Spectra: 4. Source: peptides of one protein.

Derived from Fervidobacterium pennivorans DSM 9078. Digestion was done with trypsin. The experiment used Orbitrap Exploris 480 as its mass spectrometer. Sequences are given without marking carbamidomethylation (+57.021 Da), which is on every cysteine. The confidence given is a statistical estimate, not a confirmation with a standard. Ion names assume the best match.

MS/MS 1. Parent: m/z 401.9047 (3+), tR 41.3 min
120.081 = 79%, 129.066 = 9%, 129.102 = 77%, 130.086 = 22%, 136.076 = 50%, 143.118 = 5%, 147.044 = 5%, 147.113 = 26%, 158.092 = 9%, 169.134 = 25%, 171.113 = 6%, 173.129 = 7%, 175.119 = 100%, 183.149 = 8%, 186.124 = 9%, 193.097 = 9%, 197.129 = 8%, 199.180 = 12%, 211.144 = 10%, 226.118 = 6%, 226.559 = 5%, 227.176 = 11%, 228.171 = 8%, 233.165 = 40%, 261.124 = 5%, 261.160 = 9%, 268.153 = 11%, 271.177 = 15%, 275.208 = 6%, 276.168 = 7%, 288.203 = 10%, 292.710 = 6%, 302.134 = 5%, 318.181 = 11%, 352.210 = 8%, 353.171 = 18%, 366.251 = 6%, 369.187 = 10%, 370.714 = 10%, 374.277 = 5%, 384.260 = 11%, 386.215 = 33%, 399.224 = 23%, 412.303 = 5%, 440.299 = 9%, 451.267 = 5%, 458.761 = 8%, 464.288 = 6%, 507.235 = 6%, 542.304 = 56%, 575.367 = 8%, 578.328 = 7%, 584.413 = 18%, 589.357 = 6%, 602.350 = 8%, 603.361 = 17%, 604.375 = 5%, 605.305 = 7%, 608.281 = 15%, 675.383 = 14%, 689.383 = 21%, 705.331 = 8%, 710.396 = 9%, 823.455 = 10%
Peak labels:
- 120.081: immonium F
- 129.102: y1-H2O
- 130.086: y1-NH3
- 136.076: immonium Y
- 147.113: y1
- 318.181: internal GFL
- 370.714: b6^2
- 399.224: b7^2
- 412.303: a4
- 440.299: b4
- 464.288: y4
- 575.367: a5
- 602.350: p^2
- 603.361: b5
Rank 1: RLGLYHGFLK [99%]

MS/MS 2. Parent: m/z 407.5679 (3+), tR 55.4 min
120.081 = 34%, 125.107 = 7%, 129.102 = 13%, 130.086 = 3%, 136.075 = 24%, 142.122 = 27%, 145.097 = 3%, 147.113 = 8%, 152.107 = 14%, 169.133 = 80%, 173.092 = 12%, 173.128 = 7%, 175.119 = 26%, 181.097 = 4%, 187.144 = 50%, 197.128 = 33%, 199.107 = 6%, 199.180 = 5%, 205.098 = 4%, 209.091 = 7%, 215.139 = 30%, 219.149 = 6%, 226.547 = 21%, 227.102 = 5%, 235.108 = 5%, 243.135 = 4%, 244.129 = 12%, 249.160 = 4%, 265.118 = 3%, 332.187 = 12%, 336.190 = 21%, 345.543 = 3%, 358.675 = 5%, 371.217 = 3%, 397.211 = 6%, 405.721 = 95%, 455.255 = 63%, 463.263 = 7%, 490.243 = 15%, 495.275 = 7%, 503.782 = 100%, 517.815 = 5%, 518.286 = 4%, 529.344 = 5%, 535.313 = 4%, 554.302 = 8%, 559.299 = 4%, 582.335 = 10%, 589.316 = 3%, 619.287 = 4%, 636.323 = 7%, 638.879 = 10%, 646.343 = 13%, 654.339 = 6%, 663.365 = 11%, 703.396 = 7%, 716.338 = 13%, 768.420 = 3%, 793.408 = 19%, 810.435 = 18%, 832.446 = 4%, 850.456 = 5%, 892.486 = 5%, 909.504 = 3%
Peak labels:
- 120.081: immonium F
- 175.119: y1
- 181.097: internal TP-H2O
- 187.144: a2
- 197.128: b2-H2O
- 199.107: internal TP
- 205.098: internal FG
- 215.139: b2
- 332.187: y6^2
- 336.190: y9^3
- 371.217: y3-NH3
- 397.211: y7-NH3^2
- 405.721: y7^2
- 455.255: y8^2
- 503.782: y9^2
- 518.286: y4-NH3
- 535.313: y4
- 554.302: y10^2
- 589.316: y5-NH3
- 646.343: y6-NH3
- 663.365: y6
- 793.408: y7-NH3
- 810.435: y7
- 892.486: y8-NH3
- 909.504: y8
Rank 1: LTPVFGAFGRR [99%]

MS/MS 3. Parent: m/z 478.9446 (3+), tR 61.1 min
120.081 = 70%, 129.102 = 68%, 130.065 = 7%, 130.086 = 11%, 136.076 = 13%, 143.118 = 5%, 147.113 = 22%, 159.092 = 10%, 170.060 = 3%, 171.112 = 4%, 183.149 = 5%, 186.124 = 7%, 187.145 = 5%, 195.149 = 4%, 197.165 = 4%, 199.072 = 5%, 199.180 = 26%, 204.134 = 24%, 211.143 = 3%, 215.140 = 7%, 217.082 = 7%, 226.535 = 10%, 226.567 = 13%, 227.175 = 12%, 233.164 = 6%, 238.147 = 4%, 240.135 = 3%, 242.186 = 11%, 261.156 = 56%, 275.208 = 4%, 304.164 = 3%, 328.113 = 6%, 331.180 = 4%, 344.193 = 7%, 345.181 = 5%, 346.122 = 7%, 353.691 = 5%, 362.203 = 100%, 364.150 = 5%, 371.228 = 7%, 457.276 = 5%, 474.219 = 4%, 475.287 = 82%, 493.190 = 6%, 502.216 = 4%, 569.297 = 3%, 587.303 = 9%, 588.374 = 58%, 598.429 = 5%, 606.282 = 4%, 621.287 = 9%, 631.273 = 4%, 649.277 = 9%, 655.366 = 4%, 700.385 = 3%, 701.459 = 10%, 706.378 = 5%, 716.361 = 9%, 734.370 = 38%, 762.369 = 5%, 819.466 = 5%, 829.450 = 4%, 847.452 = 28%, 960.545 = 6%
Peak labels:
- 120.081: immonium F
- 129.102: y1-H2O
- 130.086: y1-NH3
- 147.113: y1
- 186.124: y2-H2O
- 187.145: internal IT-CO
- 199.072: internal ES-H2O
- 199.180: internal LI-CO
- 204.134: y2
- 215.140: internal IT
- 217.082: internal ES
- 227.175: internal LI
- 238.147: y5^2
- 242.186: b2
- 261.156: y3
- 328.113: internal ESE-H2O
- 344.193: y4-H2O
- 346.122: internal ESE
- 362.203: y4
- 364.150: internal SEF
- 371.228: b3
- 457.276: y5-H2O
- 474.219: internal KESE
- 475.287: y5
- 493.190: internal ESEF
- 569.297: b5-H2O
- 587.303: b5
- 588.374: y6
- 701.459: y7
- 706.378: a6
- 716.361: b6-H2O
- 734.370: b6
- 819.466: a7
- 829.450: b7-H2O
- 847.452: b7
- 960.545: b8
Rank 1: IKESEFLIITGGK [99%]

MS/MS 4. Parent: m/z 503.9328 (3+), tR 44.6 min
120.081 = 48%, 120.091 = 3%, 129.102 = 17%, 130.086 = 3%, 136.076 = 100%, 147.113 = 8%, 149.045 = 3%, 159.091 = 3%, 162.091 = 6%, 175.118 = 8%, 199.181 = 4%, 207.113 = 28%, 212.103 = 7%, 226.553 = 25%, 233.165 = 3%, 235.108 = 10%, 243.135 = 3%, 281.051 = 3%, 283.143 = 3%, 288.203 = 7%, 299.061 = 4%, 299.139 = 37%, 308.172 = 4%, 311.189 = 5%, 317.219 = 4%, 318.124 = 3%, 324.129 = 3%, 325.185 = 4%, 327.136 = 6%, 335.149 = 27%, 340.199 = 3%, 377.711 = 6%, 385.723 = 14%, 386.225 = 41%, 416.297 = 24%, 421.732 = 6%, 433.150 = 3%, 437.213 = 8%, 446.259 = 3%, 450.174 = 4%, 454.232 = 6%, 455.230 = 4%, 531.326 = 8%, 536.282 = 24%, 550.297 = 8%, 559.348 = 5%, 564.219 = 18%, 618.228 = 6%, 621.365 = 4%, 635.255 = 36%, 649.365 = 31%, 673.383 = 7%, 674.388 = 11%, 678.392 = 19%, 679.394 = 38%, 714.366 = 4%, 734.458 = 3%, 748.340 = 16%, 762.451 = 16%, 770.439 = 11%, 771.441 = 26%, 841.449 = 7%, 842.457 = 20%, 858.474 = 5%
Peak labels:
- 175.118: y1
- 308.172: b3
- 318.124: y2-NH3
- 324.129: internal GHE
- 325.185: b6^2
- 335.149: y2
- 433.150: y3-NH3
- 437.213: b4
- 450.174: y3
- 536.282: b5
- 564.219: y4
- 618.228: y5-NH3
- 635.255: y5
- 649.365: b6
- 734.458: a7
- 748.340: y6
- 762.451: b7
Rank 1: LGHEVIIIANDCR [99%]
Likely co-fragmented peptide: YYFDLRK (2+, m/z 502.76): y1 147.113, b2 327.136, y3 416.297, y4 531.326, y5 678.392, y6 841.449

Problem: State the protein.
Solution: Glycosyltransferase (Ferpe_0109, H9U9S8).

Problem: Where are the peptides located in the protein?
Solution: LGHEVIIIANDCR (30-42), LTPVFGAFGRR (69-79), RLGLYHGFLK (79-88), IKESEFLIITGGK (218-230).

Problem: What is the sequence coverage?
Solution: Coverage 11% (46/401 residues).